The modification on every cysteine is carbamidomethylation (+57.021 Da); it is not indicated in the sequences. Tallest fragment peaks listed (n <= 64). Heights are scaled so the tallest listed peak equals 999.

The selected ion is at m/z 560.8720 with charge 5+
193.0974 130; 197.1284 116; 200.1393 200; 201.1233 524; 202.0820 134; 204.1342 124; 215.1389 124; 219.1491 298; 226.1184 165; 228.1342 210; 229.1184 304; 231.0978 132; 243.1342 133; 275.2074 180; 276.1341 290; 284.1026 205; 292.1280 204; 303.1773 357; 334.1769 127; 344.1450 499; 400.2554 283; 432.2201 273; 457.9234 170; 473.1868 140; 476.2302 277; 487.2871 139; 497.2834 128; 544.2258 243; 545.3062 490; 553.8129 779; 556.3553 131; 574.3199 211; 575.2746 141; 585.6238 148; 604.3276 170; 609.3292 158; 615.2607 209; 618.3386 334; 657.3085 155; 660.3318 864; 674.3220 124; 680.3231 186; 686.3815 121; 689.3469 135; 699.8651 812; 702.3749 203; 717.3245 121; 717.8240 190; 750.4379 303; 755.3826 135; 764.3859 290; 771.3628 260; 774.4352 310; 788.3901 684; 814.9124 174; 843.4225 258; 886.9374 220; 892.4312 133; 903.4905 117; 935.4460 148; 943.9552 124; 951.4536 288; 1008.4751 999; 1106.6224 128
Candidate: IDDIEAAWNSGTEYEGGNKGHRPGVK, high, 99%
Modified residues: none
Theoretical neutral mass: 2799.3212 Da
Precursor mass error: +0.8 ppm
Explained intensity: 36%
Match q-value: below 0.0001
Residues whose order the peaks leave open: I1-D2, I4-A6, A7-W8, G16-K19, G20-H21, P23-K26
Identified fragments:
201.1233,a2
229.1184,b2
344.1450,b3
400.2554,y4
473.1868,int(DDIE)
553.8129,y11^2
556.3553,y5
609.3292,y12-H2O^2
618.3386,y12^2
657.3085,b6
699.8651,y13^2
750.4379,y7
755.3826,y14-H2O^2
764.3859,y14^2
814.9124,y15^2
843.4225,y16^2
886.9374,y17^2
935.4460,y18-NH3^2
943.9552,y18^2
1106.6224,y11

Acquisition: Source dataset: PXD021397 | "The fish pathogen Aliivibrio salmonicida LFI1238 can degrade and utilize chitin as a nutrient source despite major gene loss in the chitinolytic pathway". Source species: Aliivibrio salmonicida LFI1238. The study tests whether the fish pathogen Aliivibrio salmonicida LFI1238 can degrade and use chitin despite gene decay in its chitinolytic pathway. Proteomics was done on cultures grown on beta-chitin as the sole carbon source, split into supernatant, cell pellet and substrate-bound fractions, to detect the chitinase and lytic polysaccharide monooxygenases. Recorded for this sample: strain: LFI1238; medium: minimal medium with 1% beta-chitin as sole carbon source; time: mid-exponential phase. The digestion used trypsin. The instrument was Q Exactive, and the fragmentation method was HCD.